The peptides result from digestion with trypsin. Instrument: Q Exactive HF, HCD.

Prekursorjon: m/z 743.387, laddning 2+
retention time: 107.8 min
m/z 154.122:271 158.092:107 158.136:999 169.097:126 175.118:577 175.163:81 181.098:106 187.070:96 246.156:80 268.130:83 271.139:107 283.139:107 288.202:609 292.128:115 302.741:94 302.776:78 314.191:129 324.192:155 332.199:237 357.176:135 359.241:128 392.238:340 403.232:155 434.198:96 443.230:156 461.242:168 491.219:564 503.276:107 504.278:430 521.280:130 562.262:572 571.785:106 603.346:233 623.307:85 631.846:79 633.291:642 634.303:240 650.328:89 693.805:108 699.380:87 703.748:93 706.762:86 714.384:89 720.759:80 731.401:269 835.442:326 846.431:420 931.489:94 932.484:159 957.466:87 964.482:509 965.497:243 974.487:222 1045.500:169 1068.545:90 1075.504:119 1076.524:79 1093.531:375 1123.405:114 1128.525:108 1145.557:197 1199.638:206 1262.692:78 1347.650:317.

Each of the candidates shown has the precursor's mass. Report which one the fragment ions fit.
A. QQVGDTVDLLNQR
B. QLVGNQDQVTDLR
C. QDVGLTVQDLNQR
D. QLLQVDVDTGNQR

QLVGNQDQVTDLR, option B.

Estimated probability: 0.99
Peak labels: y2 288.202, y1 175.118, b9-18 964.482, y4 504.278, y7 846.431, y6 731.401, y5 603.346, y8 974.487, y10 1145.557, b3-17 324.192, y3 403.232, y10-17 1128.525, y1-17 158.092, int(VGN) 271.139, y6-17 714.384, y8-17 957.466, b6-17 623.307